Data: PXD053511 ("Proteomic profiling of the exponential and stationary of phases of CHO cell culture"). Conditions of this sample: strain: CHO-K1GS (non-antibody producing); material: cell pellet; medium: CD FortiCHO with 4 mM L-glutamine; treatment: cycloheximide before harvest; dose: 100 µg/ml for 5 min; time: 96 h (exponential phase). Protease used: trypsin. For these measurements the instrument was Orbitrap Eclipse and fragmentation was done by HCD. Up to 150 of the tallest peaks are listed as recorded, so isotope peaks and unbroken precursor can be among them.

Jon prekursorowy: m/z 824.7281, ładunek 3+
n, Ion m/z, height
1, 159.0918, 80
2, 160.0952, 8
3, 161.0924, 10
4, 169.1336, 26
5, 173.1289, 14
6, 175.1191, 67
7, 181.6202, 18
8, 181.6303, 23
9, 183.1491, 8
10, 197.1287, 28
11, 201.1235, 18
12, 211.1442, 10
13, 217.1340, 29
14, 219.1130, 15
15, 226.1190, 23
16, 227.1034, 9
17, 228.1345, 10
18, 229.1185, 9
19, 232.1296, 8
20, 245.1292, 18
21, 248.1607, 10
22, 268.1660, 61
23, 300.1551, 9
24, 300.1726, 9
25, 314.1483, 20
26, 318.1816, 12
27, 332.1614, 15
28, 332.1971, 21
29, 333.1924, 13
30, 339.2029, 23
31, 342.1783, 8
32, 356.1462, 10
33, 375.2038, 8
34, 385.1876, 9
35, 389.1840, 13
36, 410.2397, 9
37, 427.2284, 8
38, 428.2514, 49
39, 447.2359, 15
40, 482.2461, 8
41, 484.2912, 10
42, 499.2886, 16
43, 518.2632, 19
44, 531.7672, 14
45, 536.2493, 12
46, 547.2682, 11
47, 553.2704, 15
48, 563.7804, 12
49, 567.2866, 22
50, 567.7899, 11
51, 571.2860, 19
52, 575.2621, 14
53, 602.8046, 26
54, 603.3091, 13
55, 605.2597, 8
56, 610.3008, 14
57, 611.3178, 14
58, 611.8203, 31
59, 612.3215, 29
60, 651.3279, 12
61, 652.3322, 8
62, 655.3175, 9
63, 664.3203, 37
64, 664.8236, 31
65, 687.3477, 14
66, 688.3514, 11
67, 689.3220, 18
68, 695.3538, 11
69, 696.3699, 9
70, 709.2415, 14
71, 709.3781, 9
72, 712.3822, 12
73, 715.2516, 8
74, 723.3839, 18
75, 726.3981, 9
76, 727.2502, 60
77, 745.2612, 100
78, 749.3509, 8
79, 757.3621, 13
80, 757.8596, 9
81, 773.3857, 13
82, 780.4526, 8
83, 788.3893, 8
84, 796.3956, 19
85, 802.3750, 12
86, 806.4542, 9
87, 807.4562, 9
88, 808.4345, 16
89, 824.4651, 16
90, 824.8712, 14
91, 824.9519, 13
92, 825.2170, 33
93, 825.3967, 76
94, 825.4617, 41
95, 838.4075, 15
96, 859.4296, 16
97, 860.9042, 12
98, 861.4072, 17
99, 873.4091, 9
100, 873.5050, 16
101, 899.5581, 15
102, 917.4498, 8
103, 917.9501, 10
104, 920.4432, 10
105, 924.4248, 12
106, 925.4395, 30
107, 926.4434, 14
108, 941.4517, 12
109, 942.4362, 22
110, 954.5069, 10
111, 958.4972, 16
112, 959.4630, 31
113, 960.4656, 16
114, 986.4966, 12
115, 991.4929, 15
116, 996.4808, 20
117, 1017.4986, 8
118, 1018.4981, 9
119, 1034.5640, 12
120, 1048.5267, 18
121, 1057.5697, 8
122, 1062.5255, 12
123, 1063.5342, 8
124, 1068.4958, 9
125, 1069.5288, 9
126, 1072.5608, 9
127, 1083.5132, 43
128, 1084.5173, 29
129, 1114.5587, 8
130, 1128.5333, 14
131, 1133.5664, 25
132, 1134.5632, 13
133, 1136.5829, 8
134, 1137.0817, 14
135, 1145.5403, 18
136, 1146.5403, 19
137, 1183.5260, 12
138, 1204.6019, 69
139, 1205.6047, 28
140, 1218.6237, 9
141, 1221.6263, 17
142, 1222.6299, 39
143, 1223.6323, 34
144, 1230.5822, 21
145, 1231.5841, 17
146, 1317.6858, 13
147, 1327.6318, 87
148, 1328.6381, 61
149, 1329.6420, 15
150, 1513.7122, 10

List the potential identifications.
1. TGLNGQPQYWPFSASDLYNWK, almost certain

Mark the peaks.
W immonium 159.0918
W immonium 13C 160.0952
int(PFS-H2O) 314.1483
int(PFS) 332.1614
y2 333.1924
int(GLNG) 342.1783
int(PQY) 389.1840
y3 447.2359
b6-H2O 553.2704
b6 571.2860
int(PQYW) 575.2621
int(PFSASD) 605.2597
y4 610.3008
y11-H2O++ 655.3175
y11++ 664.3203
y11++ 13C 664.8236
y5 723.3839
y12++ 757.3621
y12++ 13C 757.8596
b8 796.3956
y6 838.4075
y7 925.4395
y7 13C 926.4434
b9-H2O 941.4517
b9-NH3 942.4362
b9 959.4630
b9 13C 960.4656
y8 996.4808
y9 1083.5132
y9 13C 1084.5173
b10 1145.5403
b10 13C 1146.5403
y10 1230.5822
y10 13C 1231.5841
y11 1327.6318
y11 13C 1328.6381
y11 13C2 1329.6420
y12 1513.7122

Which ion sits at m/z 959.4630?
The ion b9 accounts for m/z 959.4630: the first 9 residues (TGLNGQPQY), charge 1+.

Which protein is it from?
Gag-Pol polyprotein (LOC113833979, A0A9J7K0E1), residues 457 to 477 (shared; other genes: 15).

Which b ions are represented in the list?
b6, b8, b9 and b10.